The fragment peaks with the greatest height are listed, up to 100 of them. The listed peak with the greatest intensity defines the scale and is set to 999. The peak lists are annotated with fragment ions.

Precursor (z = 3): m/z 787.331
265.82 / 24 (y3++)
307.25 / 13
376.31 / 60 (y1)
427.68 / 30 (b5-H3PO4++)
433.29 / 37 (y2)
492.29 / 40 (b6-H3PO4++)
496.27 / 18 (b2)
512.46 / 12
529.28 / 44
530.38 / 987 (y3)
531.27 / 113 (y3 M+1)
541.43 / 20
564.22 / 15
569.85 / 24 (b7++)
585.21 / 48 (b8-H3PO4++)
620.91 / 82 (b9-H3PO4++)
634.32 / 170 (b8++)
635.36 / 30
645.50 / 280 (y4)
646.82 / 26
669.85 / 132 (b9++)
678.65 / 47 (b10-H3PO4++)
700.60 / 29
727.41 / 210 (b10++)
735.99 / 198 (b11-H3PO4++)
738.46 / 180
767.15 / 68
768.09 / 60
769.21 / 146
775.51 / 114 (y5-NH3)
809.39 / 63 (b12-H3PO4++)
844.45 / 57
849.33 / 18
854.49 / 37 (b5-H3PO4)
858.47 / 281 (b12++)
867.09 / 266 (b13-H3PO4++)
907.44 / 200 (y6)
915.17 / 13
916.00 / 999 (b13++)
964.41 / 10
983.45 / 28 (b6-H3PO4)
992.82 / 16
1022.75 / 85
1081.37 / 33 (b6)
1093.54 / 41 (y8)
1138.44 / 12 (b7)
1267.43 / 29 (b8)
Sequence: (tmt)-EHC(cam)DT(ph)EGEADDFDPGK(tmt) (0.99)
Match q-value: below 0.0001
From protein: Bromodomain-containing protein 9 (BRD9, Q9H8M2)
Location: 99-114
Measured neutral mass: 2358.971 Da
Residues whose order the peaks leave open: E1-H2, C3-E6, D11-F12

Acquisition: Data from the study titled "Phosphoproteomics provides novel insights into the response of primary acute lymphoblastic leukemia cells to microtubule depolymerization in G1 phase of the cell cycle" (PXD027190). The sample is from Homo sapiens. The study asks which protein expression and phosphorylation changes follow microtubule depolymerization by vincristine in G1-phase primary acute lymphoblastic leukemia cells. Elutriated G1 cells were treated with vehicle or vincristine for 12 h, with or without palbociclib pretreatment to block death induction, in biological triplicate and measured by TMT-multiplexed phosphoproteomics and total proteomics. Sample conditions: strain: ALL-5 primary acute lymphoblastic leukemia cells; material: cells (G1 phase, elutriated); health: acute lymphoblastic leukemia; medium: Iscove's Modified Dulbecco's Medium with supplements; extract: phosphopeptide enriched (TiO2 and Fe-NTA). Peptides were generated by digestion with trypsin. Instrument used: Orbitrap Fusion Lumos. The fragment scans are low resolution (about ±0.5 m/z).